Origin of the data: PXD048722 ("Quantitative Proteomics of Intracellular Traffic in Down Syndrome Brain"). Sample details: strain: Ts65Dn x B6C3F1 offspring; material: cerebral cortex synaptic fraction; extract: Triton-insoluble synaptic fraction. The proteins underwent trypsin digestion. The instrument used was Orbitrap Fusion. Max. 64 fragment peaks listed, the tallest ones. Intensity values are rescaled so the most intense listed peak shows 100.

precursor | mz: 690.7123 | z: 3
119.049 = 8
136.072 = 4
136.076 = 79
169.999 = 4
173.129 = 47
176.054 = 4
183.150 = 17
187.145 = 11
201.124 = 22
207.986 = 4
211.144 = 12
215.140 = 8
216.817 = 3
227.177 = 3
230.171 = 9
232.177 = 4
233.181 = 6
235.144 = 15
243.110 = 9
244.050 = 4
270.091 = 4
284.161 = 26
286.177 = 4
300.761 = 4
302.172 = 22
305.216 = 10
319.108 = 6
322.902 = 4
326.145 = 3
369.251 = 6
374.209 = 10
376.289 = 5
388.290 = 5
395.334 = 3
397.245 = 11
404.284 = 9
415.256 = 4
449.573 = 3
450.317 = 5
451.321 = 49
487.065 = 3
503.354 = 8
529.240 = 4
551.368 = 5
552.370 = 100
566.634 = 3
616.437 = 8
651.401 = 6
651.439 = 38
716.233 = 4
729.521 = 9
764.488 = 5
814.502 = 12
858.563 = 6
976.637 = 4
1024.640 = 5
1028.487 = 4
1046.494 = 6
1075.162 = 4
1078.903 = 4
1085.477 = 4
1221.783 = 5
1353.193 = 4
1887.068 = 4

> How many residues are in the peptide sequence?
Length: 16 residues.

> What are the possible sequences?
SITIANQTNCPLYVTK[+304.2071] (confidence 0.99)

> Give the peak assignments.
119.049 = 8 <n/a>
136.072 = 4 <n/a>
136.076 = 79 <imm. Y>
169.999 = 4 <n/a>
173.129 = 47 <a2>
176.054 = 4 <n/a>
183.150 = 17 <internal PL-CO>
187.145 = 11 <internal IT-CO>
201.124 = 22 <b2>
207.986 = 4 <n/a>
211.144 = 12 <internal PL>
215.140 = 8 <internal IT>
216.817 = 3 <n/a>
227.177 = 3 <n/a>
230.171 = 9 <n/a>
232.177 = 4 <n/a>
233.181 = 6 <n/a>
235.144 = 15 <n/a>
243.110 = 9 <internal NQ>
244.050 = 4 <n/a>
270.091 = 4 <n/a>
284.161 = 26 <b3-H2O>
286.177 = 4 <internal TIA>
300.761 = 4 <n/a>
302.172 = 22 <b3>
305.216 = 10 <whole tag>
319.108 = 6 <internal TNC>
322.902 = 4 <n/a>
326.145 = 3 <n/a>
369.251 = 6 <n/a>
374.209 = 10 <internal PLY>
376.289 = 5 <n/a>
388.290 = 5 <n/a>
395.334 = 3 <n/a>
397.245 = 11 <b4-H2O>
404.284 = 9 <n/a>
415.256 = 4 <b4>
449.573 = 3 <n/a>
450.317 = 5 <n/a>
451.321 = 49 <y1>
487.065 = 3 <n/a>
503.354 = 8 <n/a>
529.240 = 4 <n/a>
551.368 = 5 <n/a>
552.370 = 100 <y2>
566.634 = 3 <n/a>
616.437 = 8 <n/a>
651.401 = 6 <n/a>
651.439 = 38 <y3>
716.233 = 4 <n/a>
729.521 = 9 <n/a>
764.488 = 5 <n/a>
814.502 = 12 <y4>
858.563 = 6 <n/a>
976.637 = 4 <n/a>
1024.640 = 5 <y6>
1028.487 = 4 <b10-H2O>
1046.494 = 6 <b10>
1075.162 = 4 <n/a>
1078.903 = 4 <n/a>
1085.477 = 4 <n/a>
1221.783 = 5 <n/a>
1353.193 = 4 <n/a>
1887.068 = 4 <n/a>

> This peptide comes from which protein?
Dihydropyrimidinase-related protein 2 (Dpysl2, O08553), residues 239 to 254.

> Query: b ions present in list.
b2, b3, b4 and b10.

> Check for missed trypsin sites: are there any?
The peptide contains none.